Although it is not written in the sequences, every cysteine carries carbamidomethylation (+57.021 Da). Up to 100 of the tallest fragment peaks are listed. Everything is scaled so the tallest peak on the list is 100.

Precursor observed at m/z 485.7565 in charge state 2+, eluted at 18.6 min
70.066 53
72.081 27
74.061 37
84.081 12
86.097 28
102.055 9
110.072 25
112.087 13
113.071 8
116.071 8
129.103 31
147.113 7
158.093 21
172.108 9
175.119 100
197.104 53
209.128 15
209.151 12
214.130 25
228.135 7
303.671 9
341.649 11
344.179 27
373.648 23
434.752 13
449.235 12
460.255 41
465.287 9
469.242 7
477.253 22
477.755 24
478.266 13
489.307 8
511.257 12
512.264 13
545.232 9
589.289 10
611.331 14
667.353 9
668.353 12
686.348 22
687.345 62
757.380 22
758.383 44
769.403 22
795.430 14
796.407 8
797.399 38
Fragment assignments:
175.119	y1 +R
460.255	y4 +VGE
589.289	y5 +E
686.348	y6 +P
757.380	y7 +A
214.130	b2 +GR
511.257	b5 +APE
667.353	b7 +VG
796.407	b8 +E
158.093	y1-NH3
197.104	b2-NH3
70.066	Imm-P
72.081	Imm-V
102.055	Imm-E
112.087	Imm-R-NH3
Putative peptide: GRAPEVGER
Certainty: 99%
Molecular formula: C39H67N15O14 | Theoretical neutral mass: 969.4992 Da | Mass error: -0.8 ppm | Bond coverage: 6 of 8 | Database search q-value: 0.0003 | Observed mass: 969.498 Da | Order not shown by the fragments: G1-R2, V6-G7

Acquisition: Taxonomy: Burkholderia sp. H5.7(2011). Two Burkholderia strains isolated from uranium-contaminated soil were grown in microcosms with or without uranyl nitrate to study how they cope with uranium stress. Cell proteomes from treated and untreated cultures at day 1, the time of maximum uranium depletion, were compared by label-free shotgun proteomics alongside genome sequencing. Experimental condition: strain: SRS-46; genome: SAMN08567954; material: cells; treatment: uranyl nitrate; dose: 1000 µM uranium; time: 1 day; medium: 4 M medium with 0.04% yeast extract. The digesting enzyme was trypsin. Note that the instrument was Q Exactive.